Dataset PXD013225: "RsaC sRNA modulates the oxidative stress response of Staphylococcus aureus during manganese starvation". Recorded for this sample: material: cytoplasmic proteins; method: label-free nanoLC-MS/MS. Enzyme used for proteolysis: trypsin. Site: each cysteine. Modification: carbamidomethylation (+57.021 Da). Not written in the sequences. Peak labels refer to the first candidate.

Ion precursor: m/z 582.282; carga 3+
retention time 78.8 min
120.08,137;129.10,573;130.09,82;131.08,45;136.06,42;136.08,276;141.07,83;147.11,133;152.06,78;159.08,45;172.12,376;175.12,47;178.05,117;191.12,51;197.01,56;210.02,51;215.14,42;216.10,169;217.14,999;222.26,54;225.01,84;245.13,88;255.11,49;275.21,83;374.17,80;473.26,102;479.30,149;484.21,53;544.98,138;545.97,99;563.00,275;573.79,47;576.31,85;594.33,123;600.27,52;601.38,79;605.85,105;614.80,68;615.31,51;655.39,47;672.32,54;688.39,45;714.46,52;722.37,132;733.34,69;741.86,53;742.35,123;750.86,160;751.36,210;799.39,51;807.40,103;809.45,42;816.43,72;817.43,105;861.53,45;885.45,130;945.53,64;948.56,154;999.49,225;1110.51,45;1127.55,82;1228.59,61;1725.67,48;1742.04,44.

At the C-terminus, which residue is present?
Lysine, i.e. K.

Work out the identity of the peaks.
147.11	y1
275.21	y2
479.30	y4
594.33	y5
885.45	y7
999.49	y8
1127.55	y9
1228.59	y10
614.80	y10++
750.86	y13++
807.40	y14++
245.13	b2
129.10	y1-H2O
130.09	y1-NH3
576.31	y5-H2O
1110.51	y9-NH3
741.86	y13-H2O++
742.35	y13-NH3++
217.14	a2
131.08	GT-CO internal
141.07	GT-H2O internal
159.08	GT internal
216.10	TN internal
374.17	GTNT internal
120.08	Imm-F
136.08	Imm-Y
751.36	y13++ 13C

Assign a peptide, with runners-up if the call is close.
MLGTNTQNYQDGFKK
Match probability: 99%